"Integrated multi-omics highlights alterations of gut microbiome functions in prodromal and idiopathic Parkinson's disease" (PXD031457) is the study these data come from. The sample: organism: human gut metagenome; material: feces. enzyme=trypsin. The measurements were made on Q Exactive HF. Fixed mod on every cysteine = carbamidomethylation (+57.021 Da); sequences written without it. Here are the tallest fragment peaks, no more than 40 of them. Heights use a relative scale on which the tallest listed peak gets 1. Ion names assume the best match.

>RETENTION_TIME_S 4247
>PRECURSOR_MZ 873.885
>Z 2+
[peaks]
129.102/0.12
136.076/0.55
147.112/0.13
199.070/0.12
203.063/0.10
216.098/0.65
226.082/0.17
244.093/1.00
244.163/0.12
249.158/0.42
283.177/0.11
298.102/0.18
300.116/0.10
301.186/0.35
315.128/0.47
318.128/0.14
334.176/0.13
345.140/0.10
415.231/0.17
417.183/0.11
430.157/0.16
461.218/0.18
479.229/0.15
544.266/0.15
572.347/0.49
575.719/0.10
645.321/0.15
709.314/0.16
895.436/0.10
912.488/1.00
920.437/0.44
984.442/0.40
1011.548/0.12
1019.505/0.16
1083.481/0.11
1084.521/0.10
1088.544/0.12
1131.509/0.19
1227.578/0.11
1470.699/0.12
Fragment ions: y1 (147.112), y4 (479.229), y6 (709.314), y8 (984.442), b2 (244.093), b3 (315.128), b4 (430.157), y1-H2O (129.102), y3-CH4SO (301.186), y4-CH4SO (415.231), y4-H2O (461.218), y6-CH4SO (645.321), y8-CH4SO (920.437), b2-H2O (226.082), b3-NH3 (298.102), a2 (216.098), int(SFV) (334.176), int(TEN) (345.140)
Interpretation: NEADSFVFQTENAM(+15.99)K 0.98
Chemical formula: C74H111N19O28S; Theoretical neutral mass: 1745.7567 Da; Share of listed intensity explained: 52%; Bonds covered: 7 of 14; Precursor neutral mass: 1745.755 Da; Order not shown by the fragments: N1-E2, S5-V7, F8-Q9, T10-E11, N12-M14